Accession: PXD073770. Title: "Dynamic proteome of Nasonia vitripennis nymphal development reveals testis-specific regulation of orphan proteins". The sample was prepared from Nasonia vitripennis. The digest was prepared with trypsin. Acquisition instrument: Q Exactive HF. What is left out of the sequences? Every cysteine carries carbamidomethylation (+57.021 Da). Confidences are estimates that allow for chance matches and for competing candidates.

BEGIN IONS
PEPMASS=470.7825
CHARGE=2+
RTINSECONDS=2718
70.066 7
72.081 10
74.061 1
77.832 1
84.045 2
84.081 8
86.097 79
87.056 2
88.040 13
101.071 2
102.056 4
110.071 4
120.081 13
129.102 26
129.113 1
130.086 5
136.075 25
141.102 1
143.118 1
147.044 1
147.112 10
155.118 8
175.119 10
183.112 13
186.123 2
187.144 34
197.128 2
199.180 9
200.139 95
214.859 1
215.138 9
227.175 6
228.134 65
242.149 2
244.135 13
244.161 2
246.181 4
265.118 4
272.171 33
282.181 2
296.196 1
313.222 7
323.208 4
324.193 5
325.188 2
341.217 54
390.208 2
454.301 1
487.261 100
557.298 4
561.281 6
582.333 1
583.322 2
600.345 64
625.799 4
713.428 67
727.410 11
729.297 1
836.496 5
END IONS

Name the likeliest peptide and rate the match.
1. NLIIPGGTR [firm, 99%]

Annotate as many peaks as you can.
P immonium = 70.066 | T immonium = 74.061 | L/I immonium = 86.097 | a1+ = 87.056 | R immonium = 129.113 | y1+ = 175.119 | int. LI-CO = 199.180 | a2+ = 200.139 | int. LI = 227.175 | b2+ = 228.134 | y5++ = 244.135 | a3+ = 313.222 | b3-H2O+ = 323.208 | b3-NH3+ = 324.193 | int. IPGG = 325.188 | b3+ = 341.217 | y4+ = 390.208 | b4+ = 454.301 | y5+ = 487.261 | y6-H2O+ = 582.333 | y6-NH3+ = 583.322 | y6+ = 600.345 | y7+ = 713.428

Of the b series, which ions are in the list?
b2, b3 and b4.

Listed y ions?
y1, y4, y5, y6 and y7.